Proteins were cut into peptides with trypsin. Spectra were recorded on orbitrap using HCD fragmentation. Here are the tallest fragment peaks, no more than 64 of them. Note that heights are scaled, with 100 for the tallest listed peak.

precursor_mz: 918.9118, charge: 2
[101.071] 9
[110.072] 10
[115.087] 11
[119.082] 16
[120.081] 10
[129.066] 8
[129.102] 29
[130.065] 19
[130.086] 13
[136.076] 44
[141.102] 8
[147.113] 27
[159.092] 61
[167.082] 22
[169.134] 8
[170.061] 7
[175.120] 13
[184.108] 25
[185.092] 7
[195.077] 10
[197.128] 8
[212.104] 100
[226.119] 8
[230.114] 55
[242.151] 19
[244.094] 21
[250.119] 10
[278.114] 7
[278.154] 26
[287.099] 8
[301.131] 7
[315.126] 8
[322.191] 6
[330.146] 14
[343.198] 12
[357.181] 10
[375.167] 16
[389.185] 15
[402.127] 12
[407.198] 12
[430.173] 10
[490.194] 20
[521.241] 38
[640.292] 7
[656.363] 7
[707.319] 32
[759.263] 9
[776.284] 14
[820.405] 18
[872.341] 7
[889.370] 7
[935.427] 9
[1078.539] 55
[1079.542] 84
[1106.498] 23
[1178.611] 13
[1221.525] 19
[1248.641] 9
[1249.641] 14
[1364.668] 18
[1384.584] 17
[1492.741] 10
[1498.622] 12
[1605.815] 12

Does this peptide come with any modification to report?
No reportable modification.

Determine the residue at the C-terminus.
Lysine [K].

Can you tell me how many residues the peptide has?
Residue count: 16.

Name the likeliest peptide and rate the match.
* AGLPNYDGNDLWNEMK, probability 99%

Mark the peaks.
* 147.113 = y1
* 278.154 = y2
* 407.198 = y3
* 521.241 = y4
* 707.319 = y5
* 820.405 = y6
* 935.427 = y7
* 1106.498 = y9
* 1221.525 = y10
* 1384.584 = y11
* 1498.622 = y12
* 129.066 = b2
* 242.151 = b3
* 129.102 = y1-18
* 130.086 = y1-17
* 389.185 = y3-18
* 101.071 = a2
* 287.099 = internal-DGN
* 375.167 = internal-PNY
* 402.127 = internal-DGND
* 430.173 = internal-WNE
* 490.194 = internal-PNYD
* 136.076 = Imm-Y
* 159.092 = Imm-W